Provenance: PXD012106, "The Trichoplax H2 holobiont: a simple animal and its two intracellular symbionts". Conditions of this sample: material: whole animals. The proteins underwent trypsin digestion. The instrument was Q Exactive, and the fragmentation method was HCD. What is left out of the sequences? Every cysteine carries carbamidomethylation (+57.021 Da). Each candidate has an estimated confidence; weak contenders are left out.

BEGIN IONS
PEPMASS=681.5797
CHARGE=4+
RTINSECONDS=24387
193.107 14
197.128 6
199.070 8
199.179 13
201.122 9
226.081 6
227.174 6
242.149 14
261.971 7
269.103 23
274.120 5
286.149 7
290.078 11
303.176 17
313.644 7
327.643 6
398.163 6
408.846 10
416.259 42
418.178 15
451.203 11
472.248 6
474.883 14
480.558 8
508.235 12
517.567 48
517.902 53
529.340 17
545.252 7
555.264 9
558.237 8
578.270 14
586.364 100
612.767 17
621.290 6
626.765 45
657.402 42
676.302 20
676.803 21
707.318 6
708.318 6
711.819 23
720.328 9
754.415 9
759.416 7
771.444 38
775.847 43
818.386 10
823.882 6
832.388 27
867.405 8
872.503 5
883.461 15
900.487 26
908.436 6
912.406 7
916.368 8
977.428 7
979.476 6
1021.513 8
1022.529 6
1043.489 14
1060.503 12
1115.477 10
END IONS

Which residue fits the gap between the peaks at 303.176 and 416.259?
It works out to 113.083, which fits leucine or isoleucine (L/I) (residue mass 113.084).

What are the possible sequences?
HMFTHFDQAHVAQLCENAGLLQR [0.99]

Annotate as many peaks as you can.
199.179 = int(LL-CO), 227.174 = int(LL), 242.149 = int(QL), 269.103 = b2, 274.120 = int(LC), 286.149 = y2-NH3, 290.078 = int(CE), 303.176 = y2, 327.643 = b5++, 398.163 = b3-H2O, 416.259 = y3, 418.178 = b10+++, 451.203 = b11+++, 474.883 = b12+++, 517.567 = b13+++, 517.902 = b13+++ isotope, 529.340 = y4, 555.264 = b14+++, 558.237 = b9++, 586.364 = y5, 626.765 = b10++, 657.402 = y6, 676.302 = b11++, 676.803 = b11++ isotope, 711.819 = b12++, 754.415 = y7-NH3, 771.444 = y7, 775.847 = b13++, 823.882 = b14-NH3++, 832.388 = b14++, 883.461 = y8-NH3, 900.487 = y8, 908.436 = precursor+++, 912.406 = b15++, 916.368 = b7, 1043.489 = y9-NH3, 1060.503 = y9, 1115.477 = b9

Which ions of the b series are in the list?
b2, b5, b7, b9, b10, b11, b12, b13, b14 and b15.

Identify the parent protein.
Clathrin heavy chain (TRIADDRAFT_51044, B3SAN9, Trichoplax adhaerens), residues 605 to 627.